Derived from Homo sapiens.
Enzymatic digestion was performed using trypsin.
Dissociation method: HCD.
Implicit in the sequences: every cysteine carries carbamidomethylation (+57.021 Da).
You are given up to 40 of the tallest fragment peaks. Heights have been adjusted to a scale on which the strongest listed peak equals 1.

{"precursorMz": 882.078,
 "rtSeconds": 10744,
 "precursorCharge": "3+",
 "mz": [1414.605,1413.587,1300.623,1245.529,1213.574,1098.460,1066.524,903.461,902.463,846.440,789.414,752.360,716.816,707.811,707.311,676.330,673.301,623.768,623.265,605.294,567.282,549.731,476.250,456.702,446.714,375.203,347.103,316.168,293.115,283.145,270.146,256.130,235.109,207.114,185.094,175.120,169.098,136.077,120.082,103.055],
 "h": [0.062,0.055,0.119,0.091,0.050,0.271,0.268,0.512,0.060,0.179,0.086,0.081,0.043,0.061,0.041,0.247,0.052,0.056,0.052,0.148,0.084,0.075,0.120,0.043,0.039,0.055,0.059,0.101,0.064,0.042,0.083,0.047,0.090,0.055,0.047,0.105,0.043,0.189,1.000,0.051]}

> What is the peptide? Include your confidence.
{"TPAPAEGQCADFVSFYGGLAETAQ(deam)R": "99%"}

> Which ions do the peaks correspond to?
120.082 [imm(F)], 136.077 [imm(Y)], 169.098 [internal-PA], 175.120 [y(1)], 207.114 [internal-SF-CO], 235.109 [internal-SF], 270.146 [b(3)], 347.103 [internal-CAD], 375.203 [y(3)], 476.250 [y(4)], 567.282 [b(6)], 605.294 [y(5)], 676.330 [y(6)], 752.360 [b(8)], 789.414 [y(7)], 846.440 [y(8)], 903.461 [y(9)], 1066.524 [y(10)], 1098.460 [b(11)], 1245.529 [b(12)], 1300.623 [y(12)], 1414.605 [b(14)-NH3]

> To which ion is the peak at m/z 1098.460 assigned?
The peak at m/z 1098.460 is the ion b(11), which here means the first 11 residues (TPAPAEGQCAD), charge 1+.

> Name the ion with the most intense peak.
You are looking at imm(F) at m/z 120.082, which corresponds to the immonium ion of phenylalanine.

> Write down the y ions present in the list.
y1, y3, y4, y5, y6, y7, y8, y9, y10 and y12.